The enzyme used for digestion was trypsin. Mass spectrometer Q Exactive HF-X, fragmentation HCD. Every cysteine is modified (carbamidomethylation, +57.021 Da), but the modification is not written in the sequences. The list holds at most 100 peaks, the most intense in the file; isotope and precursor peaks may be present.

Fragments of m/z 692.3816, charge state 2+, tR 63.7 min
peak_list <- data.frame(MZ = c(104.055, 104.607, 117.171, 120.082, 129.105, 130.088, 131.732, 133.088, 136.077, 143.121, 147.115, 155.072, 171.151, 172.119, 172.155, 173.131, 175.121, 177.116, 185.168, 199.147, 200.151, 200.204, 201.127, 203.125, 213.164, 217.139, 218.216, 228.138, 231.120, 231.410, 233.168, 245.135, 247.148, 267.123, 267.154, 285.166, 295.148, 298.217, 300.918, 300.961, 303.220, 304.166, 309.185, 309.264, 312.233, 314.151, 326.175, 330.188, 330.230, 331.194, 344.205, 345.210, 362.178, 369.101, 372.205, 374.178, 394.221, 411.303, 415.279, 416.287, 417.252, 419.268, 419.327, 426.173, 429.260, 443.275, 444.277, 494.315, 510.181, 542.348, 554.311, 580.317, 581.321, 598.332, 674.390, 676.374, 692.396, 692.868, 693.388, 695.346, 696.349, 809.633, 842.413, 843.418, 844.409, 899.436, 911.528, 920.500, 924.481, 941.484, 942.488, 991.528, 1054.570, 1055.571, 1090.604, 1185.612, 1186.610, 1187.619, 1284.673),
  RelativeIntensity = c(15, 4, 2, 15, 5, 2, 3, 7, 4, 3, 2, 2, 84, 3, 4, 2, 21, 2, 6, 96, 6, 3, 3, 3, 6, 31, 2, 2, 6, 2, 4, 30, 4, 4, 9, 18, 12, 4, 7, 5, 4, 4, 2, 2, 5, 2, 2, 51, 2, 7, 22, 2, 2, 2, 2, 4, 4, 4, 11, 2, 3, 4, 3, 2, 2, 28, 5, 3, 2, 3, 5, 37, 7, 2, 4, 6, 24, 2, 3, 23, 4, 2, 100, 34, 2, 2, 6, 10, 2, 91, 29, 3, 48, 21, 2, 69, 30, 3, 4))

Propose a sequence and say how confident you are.
1. VVMLVFDYLER [confident, 99%]

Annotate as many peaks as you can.
y1	175.121
y2	304.166
y3	417.252
y4	580.317
y5	695.346
y6	842.413
y7	941.484
y8	1054.570
y9	1185.612
y10	1284.673
b2	199.147
b3	330.188
b4	443.275
b5	542.348
a2	171.151
a4	415.279
internal-LV-CO	185.168
internal-VM-CO	203.125
internal-LV	213.164
internal-ML-CO	217.139
internal-VM	231.120
internal-ML	245.135
internal-VF	247.148
internal-VML	344.205
internal-VFD	362.178
internal-FDY	426.173
Imm-M	104.055
Imm-F	120.082
Imm-Y	136.077
a2 M+1	172.155
b2 M+1	200.151
b3 M+1	331.194
internal-VML M+1	345.210
b4 M+1	444.277
y4 M+1	581.321
y5 M+1	696.349
y6 M+1	843.418
y7 M+1	942.488
y8 M+1	1055.571
y9 M+1	1186.610
y9 M+2	1187.619

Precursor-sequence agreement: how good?
The theoretical value, m/z 692.3707, yields a relative error of +15.8 ppm.